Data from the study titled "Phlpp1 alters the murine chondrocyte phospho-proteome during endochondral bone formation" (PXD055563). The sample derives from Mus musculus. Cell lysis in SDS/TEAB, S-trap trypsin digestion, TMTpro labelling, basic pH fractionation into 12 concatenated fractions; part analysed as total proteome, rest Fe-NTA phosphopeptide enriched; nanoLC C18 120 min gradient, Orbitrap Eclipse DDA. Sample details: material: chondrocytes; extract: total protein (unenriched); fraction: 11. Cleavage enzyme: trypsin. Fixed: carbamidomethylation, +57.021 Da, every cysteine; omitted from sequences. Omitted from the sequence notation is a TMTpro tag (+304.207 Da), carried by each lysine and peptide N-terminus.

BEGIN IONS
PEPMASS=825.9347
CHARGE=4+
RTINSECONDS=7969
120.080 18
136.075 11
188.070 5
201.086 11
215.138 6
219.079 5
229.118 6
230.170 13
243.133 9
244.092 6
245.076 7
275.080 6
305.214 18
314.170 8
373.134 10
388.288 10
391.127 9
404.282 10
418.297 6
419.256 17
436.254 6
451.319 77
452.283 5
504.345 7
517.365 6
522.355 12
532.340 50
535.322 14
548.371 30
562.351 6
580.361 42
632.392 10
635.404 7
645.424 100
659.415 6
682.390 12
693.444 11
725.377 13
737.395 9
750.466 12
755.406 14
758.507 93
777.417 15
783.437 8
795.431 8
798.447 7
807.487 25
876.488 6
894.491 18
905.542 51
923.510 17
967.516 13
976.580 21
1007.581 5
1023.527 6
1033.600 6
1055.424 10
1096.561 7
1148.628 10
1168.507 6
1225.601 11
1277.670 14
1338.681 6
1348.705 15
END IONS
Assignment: NILIM[Oxidation]AGDEASTIAEIIEECGGLEK (firm)
Calculated monoisotopic mass: 3299.7126 Da | Explained intensity: 68% | Bond coverage: 19 of 24 | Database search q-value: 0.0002 | Observed mass: 3299.710 Da | Order not fixed by the main ion series: S11-I16
Assigned peaks:
internal EA 201.086
internal TI 215.138
internal M[Oxidation]A 219.079
internal EI 243.133
internal AGD 244.092
internal DE 245.076
internal CGG 275.080
cleaved tag 305.214
internal IAE 314.170
internal AGDE 373.134
internal M[Oxidation]AGD 391.127
b1 419.256
y1 451.319
a2 504.345
b2 532.340
y2-H2O 562.351
y2 580.361
b3 645.424
y3 693.444
y4 750.466
b4 758.507
y5 807.487
b5 905.542
y6 967.516
b6 976.580
b7 1033.600
y7 1096.561
b8 1148.628
y8 1225.601
b9 1277.670
y9 1338.681
b10 1348.705